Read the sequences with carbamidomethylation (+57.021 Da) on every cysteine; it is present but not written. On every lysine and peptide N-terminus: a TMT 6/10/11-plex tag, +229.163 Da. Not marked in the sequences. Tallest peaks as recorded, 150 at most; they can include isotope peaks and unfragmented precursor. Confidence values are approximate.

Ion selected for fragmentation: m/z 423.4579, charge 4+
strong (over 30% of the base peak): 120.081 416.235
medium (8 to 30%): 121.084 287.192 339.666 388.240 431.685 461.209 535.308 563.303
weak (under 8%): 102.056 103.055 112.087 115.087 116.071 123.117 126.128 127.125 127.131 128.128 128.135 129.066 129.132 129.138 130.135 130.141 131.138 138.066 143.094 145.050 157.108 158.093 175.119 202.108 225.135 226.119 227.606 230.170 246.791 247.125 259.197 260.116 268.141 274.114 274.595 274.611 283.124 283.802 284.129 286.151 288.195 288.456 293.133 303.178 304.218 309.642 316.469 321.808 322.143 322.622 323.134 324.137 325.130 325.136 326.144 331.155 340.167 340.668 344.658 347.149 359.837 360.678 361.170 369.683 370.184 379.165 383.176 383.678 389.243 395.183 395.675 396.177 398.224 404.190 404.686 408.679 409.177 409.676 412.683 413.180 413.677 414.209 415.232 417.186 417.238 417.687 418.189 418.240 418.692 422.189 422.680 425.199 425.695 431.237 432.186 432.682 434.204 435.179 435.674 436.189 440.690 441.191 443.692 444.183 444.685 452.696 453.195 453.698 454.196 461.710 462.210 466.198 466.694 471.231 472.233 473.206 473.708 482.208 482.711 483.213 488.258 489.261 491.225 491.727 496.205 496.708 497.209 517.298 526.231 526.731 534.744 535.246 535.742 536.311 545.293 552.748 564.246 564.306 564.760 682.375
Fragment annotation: 175.12 y1, 303.18 y2, 431.24 y3, 488.26 y4, 434.20 y7++, 491.23 y8++, 564.76 y9++, 287.19 b1, 416.24 b2, 563.30 b3, 157.11 y1-H2O, 158.09 y1-NH3, 286.15 y2-NH3, 414.21 y3-NH3, 471.23 y4-NH3, 425.20 y7-H2O++, 425.70 y7-NH3++, 398.22 b2-H2O, 545.29 b3-H2O, 259.20 a1, 388.24 a2, 535.31 a3, 102.06 imm E, 112.09 imm R-NH3, 120.08 imm F, 230.17 whole tag, 126.13 reporter ion, 127.13 reporter ion, 127.13 reporter ion, 128.13 reporter ion, 128.14 reporter ion, 129.13 reporter ion, 129.14 reporter ion, 130.14 reporter ion, 130.14 reporter ion, 131.14 reporter ion, 121.08 imm F isotope, 288.20 b1 isotope, 389.24 a2 isotope, 417.24 b2 isotope, 418.24 b2 2nd isotope, 472.23 y4-NH3 isotope, 489.26 y4 isotope, 491.73 y8++ isotope, 536.31 a3 isotope, 564.31 b3 isotope
What it could be:
1) GEFFNELVGQQR plus a calcium ion in place of two protons (+37.947 Da), site not determined	0.90
Source protein: Integrin beta-1 (Itgb1, P09055)
Position in protein: 229-240
Neutral mass: 1689.802 Da

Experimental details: Sample origin: Mus musculus. Recorded for this sample: strain: C57BL/6 background; material: tibialis anterior muscle; health: mixed: healthy and Duchenne muscular dystrophy models; time: 80 weeks of age; multiplexed genotypes: wild type, mdx, mdx52 (3 mice each); fraction: IEF fraction 47. Digestion of the proteins employed trypsin. The instrument was Q Exactive, and the fragmentation method was HCD.